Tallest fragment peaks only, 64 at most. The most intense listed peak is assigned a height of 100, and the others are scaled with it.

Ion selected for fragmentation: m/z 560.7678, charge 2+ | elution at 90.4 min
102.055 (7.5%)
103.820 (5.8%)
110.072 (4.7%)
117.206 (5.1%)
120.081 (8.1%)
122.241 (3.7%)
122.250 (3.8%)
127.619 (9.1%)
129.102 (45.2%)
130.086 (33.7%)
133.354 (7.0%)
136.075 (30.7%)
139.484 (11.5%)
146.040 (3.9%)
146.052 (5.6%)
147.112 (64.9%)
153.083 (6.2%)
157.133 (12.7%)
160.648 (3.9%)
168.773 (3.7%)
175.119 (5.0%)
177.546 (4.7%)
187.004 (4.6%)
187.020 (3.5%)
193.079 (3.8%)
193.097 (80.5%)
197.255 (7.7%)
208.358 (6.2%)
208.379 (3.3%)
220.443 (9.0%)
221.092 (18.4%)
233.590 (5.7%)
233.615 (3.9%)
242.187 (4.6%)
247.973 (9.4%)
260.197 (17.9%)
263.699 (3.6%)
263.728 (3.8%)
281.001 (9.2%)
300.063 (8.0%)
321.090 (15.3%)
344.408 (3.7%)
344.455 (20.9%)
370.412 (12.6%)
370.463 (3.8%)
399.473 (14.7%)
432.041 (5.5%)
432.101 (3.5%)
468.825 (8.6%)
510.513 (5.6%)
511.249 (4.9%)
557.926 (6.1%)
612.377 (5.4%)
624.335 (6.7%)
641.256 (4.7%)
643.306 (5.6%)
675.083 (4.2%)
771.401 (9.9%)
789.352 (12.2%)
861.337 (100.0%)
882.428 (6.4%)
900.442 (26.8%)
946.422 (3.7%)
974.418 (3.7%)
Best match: GYEFINDIK, carrying a sodium ion in place of a proton (+21.982 Da) at an undetermined site (90%)
Precursor neutral mass: 1119.521 Da
Marked peaks: y1 at 147.112 | y2 at 260.197 | y4 at 511.249 | y5 at 624.335 | y6 at 771.401 | y7 at 900.442 | b2 at 221.092 | b7 at 861.337 | b8 at 974.418 | y1-18 at 129.102 | y1-17 at 130.086 | y2-18 at 242.187 | y7-18 at 882.428 | a2 at 193.097 | a8 at 946.422 | imm E at 102.055 | imm F at 120.081 | imm Y at 136.075

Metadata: The sample: material: cell-free expression reaction (PURE system); time: 16 h at 37 °C; extract: tryptic digest. Protein digestion was performed with trypsin. The instrument in this experiment was Q Exactive.